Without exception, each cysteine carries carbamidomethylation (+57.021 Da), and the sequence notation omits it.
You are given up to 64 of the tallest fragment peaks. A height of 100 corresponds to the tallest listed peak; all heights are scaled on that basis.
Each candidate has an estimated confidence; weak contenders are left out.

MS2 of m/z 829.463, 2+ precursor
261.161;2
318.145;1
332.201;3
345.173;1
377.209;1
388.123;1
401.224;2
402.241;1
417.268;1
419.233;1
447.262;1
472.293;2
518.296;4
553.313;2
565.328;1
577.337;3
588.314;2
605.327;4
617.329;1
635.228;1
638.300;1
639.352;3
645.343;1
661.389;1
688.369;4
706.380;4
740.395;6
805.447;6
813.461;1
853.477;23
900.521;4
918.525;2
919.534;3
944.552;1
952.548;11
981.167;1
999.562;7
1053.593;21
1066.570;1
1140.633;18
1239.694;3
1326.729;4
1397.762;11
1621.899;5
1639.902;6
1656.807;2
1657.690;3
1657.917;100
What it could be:
- FLASVSTVLTSK(+86.04)YR (about even, 45%)
- FIASVSTVLTSK(+86.04)YR (about even, 45%)
I/L variants: identical fragment masses.
Neutral mass: 1656.911 Da
Interpreted peaks (top candidate): y4 at 639.352; y5 +T at 740.395; y6 +L at 853.477; y7 +V at 952.548; y8 +T at 1053.593; y9 +S at 1140.633; y10 +V at 1239.694; y11 +S at 1326.729; y12 +A at 1397.762; b2 +FL at 261.161; b3 +A at 332.201; b4 +S at 419.233; b5 +V at 518.296; b6 +S at 605.327; b7 +T at 706.380; b8 +V at 805.447; b9 +L at 918.525; b4-H2O at 401.224; b7-H2O at 688.369; b9-H2O at 900.521; a6 at 577.337; parent at 1657.917

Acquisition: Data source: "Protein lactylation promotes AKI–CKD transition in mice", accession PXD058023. Taxonomy: Mus musculus. Experimental condition: material: kidney. Digestion protease: trypsin. Measured on timsTOF Pro. Multiply charged fragments may be listed at their singly charged m/z, since the data were charge-deconvoluted.